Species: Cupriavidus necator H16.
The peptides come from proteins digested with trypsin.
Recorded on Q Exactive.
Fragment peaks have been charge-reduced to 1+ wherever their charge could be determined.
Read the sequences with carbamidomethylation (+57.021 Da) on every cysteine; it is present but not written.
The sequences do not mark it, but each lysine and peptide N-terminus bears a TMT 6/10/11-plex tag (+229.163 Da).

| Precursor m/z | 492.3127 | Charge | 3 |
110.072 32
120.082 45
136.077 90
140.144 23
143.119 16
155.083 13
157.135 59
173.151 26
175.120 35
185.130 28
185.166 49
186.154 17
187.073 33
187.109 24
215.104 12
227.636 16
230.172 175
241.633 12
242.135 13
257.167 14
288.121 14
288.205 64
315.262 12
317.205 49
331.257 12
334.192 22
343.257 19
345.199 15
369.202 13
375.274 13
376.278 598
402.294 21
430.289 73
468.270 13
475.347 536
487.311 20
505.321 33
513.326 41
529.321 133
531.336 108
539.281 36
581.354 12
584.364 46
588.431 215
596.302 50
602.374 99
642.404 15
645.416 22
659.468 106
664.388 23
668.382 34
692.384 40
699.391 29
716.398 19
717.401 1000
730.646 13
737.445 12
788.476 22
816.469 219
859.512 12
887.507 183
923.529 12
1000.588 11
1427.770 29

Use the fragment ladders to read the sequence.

The precursor ion (m/z 492.3127, charge 3+) has a neutral mass of 1473.916 Da.

Reading the y ions from the C-terminus, with water plus a proton (19.018) as the start:
y1 376.278: +357.260 = K(+229.16)
y2 475.347: +99.069 = V
y3 588.431: +113.084 = L/I
y4 659.468: +71.037 = A
Delta (MH+ - last y): 815.46 = residues not identified by this step

We read the b series from the N-terminus, starting from a proton (1.007):
b1 317.205: +316.198 = S with the terminal +229.16
b2 430.289: +113.084 = L/I
b3 531.336: +101.047 = T
b4 602.374: +71.038 = A
b5 717.401: +115.027 = D
b6 816.469: +99.068 = V
b7 887.507: +71.038 = A
b8 1000.588: +113.081 = L/I
What remains between the final b ion and the whole peptide (MH+, less water)? 456.32 = tentatively K(+229.16) + V, order unknown

Spectrum assigned to SLTADVALVK (calc. 1473.917 Da). Caveat: nothing in these steps tells L from I.

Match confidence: very strong, 99%
Fragment annotation:
- 717.40: b5
- 376.28: y1
- 475.35: y2
- 816.47: b6
- 588.43: y3
- 887.51: b7
- 230.17: whole tag
- 531.34: b3
- 659.47: y4
- 602.37: b4
- 430.29: b2
- 157.14: int. AL-28
- 317.21: b1
- 584.36: b4-18
- 513.33: b3-18
- 187.07: int. AD
- 699.39: b5-18
- 185.13: int. AL
- 187.11: int. DV-28
- 788.48: a6
- 402.29: a2
- 288.12: int. TAD
- 859.51: a7
- 215.10: int. DV
- 1000.59: b8